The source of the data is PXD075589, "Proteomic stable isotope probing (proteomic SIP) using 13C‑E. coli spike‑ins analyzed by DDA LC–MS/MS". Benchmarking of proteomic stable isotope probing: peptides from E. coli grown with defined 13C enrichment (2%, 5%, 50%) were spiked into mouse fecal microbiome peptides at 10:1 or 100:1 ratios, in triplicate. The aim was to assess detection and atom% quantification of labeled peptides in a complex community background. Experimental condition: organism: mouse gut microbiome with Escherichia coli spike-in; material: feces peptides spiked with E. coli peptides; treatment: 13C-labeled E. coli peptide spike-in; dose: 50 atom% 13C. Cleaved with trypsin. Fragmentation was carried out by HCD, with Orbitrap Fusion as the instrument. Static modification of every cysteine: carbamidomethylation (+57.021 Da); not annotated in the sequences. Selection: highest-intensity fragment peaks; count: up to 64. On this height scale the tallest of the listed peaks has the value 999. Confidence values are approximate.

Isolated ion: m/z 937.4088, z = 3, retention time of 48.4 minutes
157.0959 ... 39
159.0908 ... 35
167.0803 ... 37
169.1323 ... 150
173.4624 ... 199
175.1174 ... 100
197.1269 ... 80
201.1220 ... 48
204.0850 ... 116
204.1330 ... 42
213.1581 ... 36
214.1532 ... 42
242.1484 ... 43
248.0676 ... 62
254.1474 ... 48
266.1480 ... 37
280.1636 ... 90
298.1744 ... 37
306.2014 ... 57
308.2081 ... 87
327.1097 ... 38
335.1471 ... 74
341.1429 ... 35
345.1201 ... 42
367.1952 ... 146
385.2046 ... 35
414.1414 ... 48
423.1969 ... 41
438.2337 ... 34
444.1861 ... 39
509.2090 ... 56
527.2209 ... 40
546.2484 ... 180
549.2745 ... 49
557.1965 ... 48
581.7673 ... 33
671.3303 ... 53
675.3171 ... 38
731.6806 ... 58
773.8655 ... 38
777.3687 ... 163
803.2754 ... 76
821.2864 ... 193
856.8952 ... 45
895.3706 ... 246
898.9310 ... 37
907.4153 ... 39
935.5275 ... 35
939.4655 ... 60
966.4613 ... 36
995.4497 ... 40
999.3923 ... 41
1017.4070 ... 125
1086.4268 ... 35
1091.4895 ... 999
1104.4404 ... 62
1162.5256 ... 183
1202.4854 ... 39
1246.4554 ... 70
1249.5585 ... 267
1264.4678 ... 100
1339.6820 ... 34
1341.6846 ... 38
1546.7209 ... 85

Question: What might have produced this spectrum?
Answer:
#1 QLCGDSCPVSCPSLSAPVGCETICR, 99%

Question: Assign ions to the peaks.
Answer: 1091.4895 (y9), 1249.5585 (y11), 895.3706 (y7), 821.2864 (b7), 1162.5256 (y10), 546.2484 (y9^2), 169.1323 (internal PV-CO), 1017.4070 (b9), 175.1174 (y1), 1264.4678 (b11), 280.1636 (internal PSL-H2O), 1546.7209 (y14), 197.1269 (internal PV), 803.2754 (b7-H2O), 335.1471 (y2), 1246.4554 (b11-H2O), 248.0676 (internal SC), 1104.4404 (b10), 549.2745 (y4), 557.1965 (b5-NH3), 201.1220 (internal SL), 254.1474 (internal PVG), 242.1484 (b2), 214.1532 (a2), 345.1201 (internal SCP), 999.3923 (b9-H2O), 995.4497 (y18^2), 444.1861 (internal SCPV), 157.0959 (internal VG), 773.8655 (y14^2), 327.1097 (internal SCP-H2O), 298.1744 (internal PSL), 385.2046 (internal PSLS), 1086.4268 (b10-H2O), 581.7673 (y10^2)

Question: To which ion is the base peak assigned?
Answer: The ion observed at m/z 1091.4895 is y9. It represents the last 9 residues (PVGCETICR), charge 1+.